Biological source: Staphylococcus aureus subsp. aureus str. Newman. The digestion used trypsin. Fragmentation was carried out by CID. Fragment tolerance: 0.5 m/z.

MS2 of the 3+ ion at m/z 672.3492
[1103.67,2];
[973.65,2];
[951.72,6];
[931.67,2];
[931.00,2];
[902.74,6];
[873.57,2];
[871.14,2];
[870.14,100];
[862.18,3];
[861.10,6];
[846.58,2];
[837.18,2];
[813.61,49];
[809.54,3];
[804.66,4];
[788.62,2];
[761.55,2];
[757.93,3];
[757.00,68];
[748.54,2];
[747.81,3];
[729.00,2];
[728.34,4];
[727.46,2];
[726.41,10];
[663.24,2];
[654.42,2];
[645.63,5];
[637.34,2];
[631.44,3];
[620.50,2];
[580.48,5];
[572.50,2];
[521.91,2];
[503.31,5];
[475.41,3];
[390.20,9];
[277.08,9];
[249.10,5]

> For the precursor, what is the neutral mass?
2014.026 Da, i.e. (m/z − 1.00728) × 3.

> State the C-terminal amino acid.
Lysine [K].

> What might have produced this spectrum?
LYLIGDTK[+8.0142]DDFGGSQLEK[+8.0142]
Chance of being right: 99%

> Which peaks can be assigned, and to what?
726.41 = y(7) | 728.34 = y(13)^2+ | 757.00 = y(14)^2+ | 813.61 = y(15)^2+ | 870.14 = y(16)^2+ | 580.48 = y(16)^3+ | 951.72 = y(17)^2+ | 277.08 = b(2) | 390.20 = b(3) | 503.31 = b(4) | 645.63 = b(11)^2+ | 747.81 = y(14)-H2O^2+ | 861.10 = y(16)-H2O^2+ | 249.10 = a(2) | 727.46 = y(7) isotope

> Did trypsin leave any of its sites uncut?
None were missed.

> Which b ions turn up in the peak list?
b2, b3, b4 and b11.

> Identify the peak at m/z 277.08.
That's b(2) at m/z 277.08, in other words the first 2 residues (LY), charge 1+.